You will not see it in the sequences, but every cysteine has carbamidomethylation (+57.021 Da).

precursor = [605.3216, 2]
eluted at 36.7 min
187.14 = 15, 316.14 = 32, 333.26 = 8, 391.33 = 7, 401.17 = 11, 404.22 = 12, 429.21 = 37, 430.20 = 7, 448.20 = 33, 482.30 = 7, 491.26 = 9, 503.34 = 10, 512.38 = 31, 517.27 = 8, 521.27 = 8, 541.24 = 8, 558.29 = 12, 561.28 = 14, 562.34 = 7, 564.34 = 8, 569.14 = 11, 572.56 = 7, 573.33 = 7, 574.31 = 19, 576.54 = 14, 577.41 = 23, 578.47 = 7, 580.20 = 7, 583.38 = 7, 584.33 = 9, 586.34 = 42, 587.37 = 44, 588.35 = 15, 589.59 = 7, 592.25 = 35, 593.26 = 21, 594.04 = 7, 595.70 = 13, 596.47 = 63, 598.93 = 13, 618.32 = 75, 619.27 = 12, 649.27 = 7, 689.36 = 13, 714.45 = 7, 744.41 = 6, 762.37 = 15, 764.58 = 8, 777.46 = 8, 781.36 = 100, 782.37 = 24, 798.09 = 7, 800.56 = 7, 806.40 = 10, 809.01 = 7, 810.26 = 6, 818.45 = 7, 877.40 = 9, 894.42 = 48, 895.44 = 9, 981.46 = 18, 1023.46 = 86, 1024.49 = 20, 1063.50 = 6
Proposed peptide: SVEIYGLDSVK
How sure: very high
Mods: none; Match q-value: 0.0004; Precursor neutral mass: 1208.629 Da; Peptide ends: one end was not made by the enzyme; Residues the ladder does not order: S1-V2, S9-V10
Explained peaks: 187.14: b2+, 316.14: b3+, 333.26: y3+, 391.33: y7++, 401.17: a4+, 429.21: b4+, 448.20: y4+, 503.34: y9-H2O++, 512.38: y9++, 561.28: y5+, 564.34: a5+, 574.31: b5-H2O+, 592.25: b5+, 596.47: precursor-H2O++, 618.32: y6+, 619.27: y6+ 13C, 649.27: b6+, 744.41: b7-H2O+, 762.37: b7+, 781.36: y7+, 782.37: y7+ 13C, 877.40: b8+, 894.42: y8+, 895.44: y8+ 13C, 1023.46: y9+, 1024.49: y9+ 13C, 1063.50: b10+

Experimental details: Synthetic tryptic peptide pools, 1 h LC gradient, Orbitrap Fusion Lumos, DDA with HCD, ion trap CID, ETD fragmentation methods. Sample details: run type: standard; material: synthetic tryptic peptide pool. The spectra were recorded with CID fragmentation. Low-resolution MS/MS; allow 0.5 m/z on fragment masses. Material: synthetic peptides.